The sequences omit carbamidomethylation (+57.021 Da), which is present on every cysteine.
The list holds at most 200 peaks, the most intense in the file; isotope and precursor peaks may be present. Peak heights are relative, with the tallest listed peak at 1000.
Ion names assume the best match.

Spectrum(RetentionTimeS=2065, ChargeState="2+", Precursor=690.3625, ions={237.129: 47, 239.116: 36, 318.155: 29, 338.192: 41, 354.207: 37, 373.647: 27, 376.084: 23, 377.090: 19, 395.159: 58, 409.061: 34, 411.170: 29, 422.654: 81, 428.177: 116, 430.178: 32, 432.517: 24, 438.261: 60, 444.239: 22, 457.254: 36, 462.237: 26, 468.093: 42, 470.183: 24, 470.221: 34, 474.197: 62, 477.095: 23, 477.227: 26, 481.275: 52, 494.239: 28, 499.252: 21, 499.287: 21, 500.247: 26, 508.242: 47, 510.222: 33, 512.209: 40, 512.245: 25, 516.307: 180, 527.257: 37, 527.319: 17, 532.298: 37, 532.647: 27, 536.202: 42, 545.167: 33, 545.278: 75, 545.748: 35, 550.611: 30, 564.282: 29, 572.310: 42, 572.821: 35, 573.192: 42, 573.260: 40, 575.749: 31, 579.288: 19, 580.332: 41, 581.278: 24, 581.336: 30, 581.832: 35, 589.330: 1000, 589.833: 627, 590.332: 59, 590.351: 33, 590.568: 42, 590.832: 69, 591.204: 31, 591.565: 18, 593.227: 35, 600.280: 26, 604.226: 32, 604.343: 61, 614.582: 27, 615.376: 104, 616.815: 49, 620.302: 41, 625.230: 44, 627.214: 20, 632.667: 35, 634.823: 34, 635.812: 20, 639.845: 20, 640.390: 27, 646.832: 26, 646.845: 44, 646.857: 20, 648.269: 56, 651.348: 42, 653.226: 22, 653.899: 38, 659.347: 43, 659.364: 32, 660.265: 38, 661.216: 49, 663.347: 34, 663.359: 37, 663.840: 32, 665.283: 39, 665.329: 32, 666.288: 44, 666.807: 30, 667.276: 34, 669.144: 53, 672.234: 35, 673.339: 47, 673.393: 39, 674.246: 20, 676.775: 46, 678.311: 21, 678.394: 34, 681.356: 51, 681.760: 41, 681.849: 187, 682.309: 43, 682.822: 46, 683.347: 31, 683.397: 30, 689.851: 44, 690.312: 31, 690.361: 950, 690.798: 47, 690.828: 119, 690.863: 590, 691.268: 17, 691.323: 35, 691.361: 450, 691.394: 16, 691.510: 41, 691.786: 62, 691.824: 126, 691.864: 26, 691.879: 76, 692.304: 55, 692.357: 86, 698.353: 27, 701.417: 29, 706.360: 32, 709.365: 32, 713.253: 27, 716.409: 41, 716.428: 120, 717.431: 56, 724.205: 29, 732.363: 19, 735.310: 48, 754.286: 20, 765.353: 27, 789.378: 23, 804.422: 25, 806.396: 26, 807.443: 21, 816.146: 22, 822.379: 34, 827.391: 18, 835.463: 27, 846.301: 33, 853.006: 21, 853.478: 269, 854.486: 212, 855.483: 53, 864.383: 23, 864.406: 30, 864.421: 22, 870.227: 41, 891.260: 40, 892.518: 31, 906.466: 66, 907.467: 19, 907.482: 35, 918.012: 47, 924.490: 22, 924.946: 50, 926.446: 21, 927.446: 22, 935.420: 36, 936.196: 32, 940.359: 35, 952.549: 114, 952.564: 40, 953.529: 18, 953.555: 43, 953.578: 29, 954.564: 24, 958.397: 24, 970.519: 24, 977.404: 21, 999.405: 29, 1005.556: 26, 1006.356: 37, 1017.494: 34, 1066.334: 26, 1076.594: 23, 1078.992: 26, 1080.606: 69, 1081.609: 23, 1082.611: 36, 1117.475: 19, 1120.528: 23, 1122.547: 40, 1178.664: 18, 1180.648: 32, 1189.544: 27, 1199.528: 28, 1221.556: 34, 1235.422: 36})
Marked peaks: 516.31 = y4 | 615.38 = y5 | 716.43 = y6 | 853.48 = y7 | 952.56 = y8 | 1080.61 = y9 | 589.33 = y10^2 | 646.85 = y11^2 | 428.18 = b4 | 765.35 = b7 | 864.41 = b8 | 499.29 = y4-17 | 835.46 = y7-18 | 532.30 = y9-17^2 | 580.33 = y10-18^2 | 510.22 = b5-17 | 681.36 = prec-18^2 | 681.85 = prec-17^2 | 690.36 = prec^2 | 589.83 = y10^2 13C | 590.33 = y10^2 13C2 | 590.83 = y10^2 13C3 | 690.86 = prec^2 13C | 691.36 = prec^2 13C2 | 717.43 = y6 13C | 854.49 = y7 13C | 855.48 = y7 13C2 | 1081.61 = y9 13C
Candidate: SDPQVHTVLVER (prob. 99%)
PTMs: none; Formula: C59H98N18O20; Calculated mass: 1378.7205 Da; Bonds covered: 8 of 11; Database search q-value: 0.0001; Precursor neutral mass: 1378.710 Da; Termini: one end was not made by the enzyme

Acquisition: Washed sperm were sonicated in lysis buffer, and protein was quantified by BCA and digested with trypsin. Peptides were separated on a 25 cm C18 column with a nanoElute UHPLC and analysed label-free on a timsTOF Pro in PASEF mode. Sample details: organism: Macaca fascicularis; material: sperm. Protease used: trypsin. The mass spectrometer was timsTOF Pro.